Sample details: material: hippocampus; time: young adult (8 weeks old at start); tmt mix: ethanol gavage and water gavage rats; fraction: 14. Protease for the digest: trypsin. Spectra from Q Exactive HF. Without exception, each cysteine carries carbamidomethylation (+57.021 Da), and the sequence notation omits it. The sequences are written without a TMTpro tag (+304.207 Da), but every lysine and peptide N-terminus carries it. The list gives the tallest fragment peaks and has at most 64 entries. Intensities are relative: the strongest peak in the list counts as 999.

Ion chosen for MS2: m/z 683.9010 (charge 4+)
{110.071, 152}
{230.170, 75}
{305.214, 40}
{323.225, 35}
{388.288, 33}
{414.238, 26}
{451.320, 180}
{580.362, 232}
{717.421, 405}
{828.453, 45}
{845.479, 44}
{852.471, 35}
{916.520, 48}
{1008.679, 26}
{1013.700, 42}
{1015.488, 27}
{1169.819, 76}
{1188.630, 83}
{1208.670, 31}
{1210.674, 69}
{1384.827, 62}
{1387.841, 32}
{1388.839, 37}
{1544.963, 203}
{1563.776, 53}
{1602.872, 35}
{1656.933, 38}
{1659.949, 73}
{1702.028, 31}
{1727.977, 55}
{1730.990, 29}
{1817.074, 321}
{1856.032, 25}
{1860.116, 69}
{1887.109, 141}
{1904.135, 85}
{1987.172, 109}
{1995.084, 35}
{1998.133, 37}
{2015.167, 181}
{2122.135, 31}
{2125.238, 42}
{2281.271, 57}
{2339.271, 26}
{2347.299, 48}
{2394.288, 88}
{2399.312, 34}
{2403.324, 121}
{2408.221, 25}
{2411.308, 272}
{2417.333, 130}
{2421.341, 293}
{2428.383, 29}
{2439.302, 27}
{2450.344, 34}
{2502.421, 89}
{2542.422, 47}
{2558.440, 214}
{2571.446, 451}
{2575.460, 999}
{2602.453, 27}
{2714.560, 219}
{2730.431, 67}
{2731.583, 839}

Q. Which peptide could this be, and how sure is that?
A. KKPYDSANAQHEK (99%)

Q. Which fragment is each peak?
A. y1 at 451.32, y2 at 580.36, y3 at 717.42, y4 at 845.48, y5 at 916.52, y8 at 1188.63, y11 at 1563.78, b2 at 1169.82, b5 at 1544.96, b8 at 1817.07, y4-NH3 at 828.45, y4-H2O²⁺ at 414.24, imm H at 110.07, whole tag at 305.21